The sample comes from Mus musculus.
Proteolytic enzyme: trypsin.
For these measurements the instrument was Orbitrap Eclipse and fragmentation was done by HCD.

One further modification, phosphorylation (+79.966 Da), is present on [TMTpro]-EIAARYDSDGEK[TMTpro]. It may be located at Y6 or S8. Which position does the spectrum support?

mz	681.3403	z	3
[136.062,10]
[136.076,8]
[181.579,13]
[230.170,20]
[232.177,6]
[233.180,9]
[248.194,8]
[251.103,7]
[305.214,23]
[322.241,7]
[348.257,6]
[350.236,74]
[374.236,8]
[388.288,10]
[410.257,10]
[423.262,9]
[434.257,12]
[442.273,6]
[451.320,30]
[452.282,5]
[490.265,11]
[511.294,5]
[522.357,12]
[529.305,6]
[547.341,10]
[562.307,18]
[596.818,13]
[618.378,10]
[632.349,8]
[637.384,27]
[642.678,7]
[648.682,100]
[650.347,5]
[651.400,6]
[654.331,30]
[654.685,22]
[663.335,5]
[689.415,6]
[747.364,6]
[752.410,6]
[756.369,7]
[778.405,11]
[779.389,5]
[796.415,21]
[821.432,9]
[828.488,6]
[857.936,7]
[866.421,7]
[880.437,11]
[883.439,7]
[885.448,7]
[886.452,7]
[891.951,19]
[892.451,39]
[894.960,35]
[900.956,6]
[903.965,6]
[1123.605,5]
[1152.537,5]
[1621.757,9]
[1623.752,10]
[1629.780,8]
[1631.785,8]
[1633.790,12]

Site: S8. Peptide: [TMTpro]-EIAARYDS[Phospho]DGEK[TMTpro]. Agreement with b7^2 at 562.307 and b7 at 1123.605 is found for S8 but not for Y6.

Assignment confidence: confident
Peak annotations:
Y immonium 136.076
tag ion 305.214
b5^2 423.262
b1 434.257
y1 451.320
b2 547.341
b7^2 562.307
b8-H3PO4^2 596.818
b3 618.378
y3 637.384
parent-H3PO4^3 648.682
b9-H3PO4^2 654.331
b4 689.415
b11-H3PO4^2 747.364
y4 752.410
y5-H3PO4 821.432
b5-NH3 828.488
b7 1123.605